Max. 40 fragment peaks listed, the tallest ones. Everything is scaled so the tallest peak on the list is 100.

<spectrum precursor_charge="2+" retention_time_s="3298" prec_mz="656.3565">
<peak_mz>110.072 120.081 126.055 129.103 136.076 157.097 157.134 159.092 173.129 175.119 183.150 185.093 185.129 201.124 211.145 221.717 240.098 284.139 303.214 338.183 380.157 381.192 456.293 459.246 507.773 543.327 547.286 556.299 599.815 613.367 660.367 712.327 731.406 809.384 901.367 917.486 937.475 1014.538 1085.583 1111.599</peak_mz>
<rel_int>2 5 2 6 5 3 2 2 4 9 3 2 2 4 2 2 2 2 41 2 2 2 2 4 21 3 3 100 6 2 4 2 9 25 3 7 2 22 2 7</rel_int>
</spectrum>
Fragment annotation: 175.119 -> y1; 303.214 -> y2; 547.286 -> y4; 660.367 -> y5; 731.406 -> y6; 917.486 -> y7; 459.246 -> y7^2; 1014.538 -> y8; 507.773 -> y8^2; 1111.599 -> y9; 556.299 -> y9^2; 599.815 -> y10^2; 201.124 -> b2; 173.129 -> a2; 157.097 -> int. SP-28; 157.134 -> int. AL-28; 185.093 -> int. SP; 185.129 -> int. AL; 284.139 -> int. PW; 381.192 -> int. PPW; 712.327 -> int. PWALED; 159.092 -> W immonium
Sequence: ISPPWALEDKR 99%
Modifications: none
Formula: C60H94N16O17
Monoisotopic mass: 1310.6983 Da
Backbone bonds with an ion: 9 of 10
Precursor neutral mass: 1310.698 Da

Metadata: Organism of origin: Homo sapiens. Experimental condition: material: kidney tissue; method: LC-MS/MS, Q Exactive HF. Proteins were proteolysed with trypsin. Method used for fragmentation: HCD.